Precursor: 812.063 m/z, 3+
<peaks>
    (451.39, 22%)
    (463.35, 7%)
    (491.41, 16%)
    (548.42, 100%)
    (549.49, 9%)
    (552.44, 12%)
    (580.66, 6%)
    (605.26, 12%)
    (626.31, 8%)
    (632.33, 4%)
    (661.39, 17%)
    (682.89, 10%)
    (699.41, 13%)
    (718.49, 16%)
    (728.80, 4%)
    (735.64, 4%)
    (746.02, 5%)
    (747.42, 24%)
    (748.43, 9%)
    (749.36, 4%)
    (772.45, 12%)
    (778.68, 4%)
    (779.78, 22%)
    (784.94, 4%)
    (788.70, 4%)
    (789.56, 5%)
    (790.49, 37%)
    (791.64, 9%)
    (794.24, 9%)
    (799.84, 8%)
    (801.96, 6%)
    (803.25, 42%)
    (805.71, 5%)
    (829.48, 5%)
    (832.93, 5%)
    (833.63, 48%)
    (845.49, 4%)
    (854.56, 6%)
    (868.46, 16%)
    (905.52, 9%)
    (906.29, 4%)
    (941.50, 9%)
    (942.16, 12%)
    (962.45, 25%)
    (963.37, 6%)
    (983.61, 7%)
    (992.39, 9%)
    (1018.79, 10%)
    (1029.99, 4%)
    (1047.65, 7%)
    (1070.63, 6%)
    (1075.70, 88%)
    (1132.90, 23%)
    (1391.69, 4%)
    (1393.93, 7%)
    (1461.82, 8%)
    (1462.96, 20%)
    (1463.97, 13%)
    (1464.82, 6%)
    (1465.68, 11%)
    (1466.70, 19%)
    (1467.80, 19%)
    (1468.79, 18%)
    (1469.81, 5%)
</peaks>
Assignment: (tmtpro)-EEEHDC(cam)FLEEIM(ox)TK(tmtpro) (near certain, 99%)
Modifications: a TMTpro tag on the N-terminus, carbamidomethylation on C6, oxidation on M12 and a TMTpro tag on K14 | Cleavages seen: 8 of 13 | Protein: Inosine-5'-monophosphate dehydrogenase 2 (IMPDH2, P12268) | Species: Homo sapiens | Order not fixed by the main ion series: E1-H4, C6-F7, E10-I11
Peak identities:
  451.39 y(1)
  552.44 y(2)
  626.31 b(7)++
  682.89 b(8)++
  699.41 y(3)
  746.02 y(9)++
  747.42 b(9)++
  803.25 y(10)++
  829.48 b(4)
  868.46 b(11)++
  941.50 y(5)
  942.16 b(12)++
  983.61 b(13)-H2O++
  1070.63 y(6)

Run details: The sample under study is from Homo sapiens. Sample conditions: material: cultured cells; health: pancreatic ductal adenocarcinoma (KRAS mutant); extract: total peptides (global proteome); multiplexed conditions: SCH772984 1 uM vs vehicle (DMSO), 1 h and 24 h; fraction: 8. Proteins were proteolysed with trypsin. Fragmentation by CID; spectra measured on Orbitrap Fusion Lumos. Fragment tolerance: 0.5 m/z.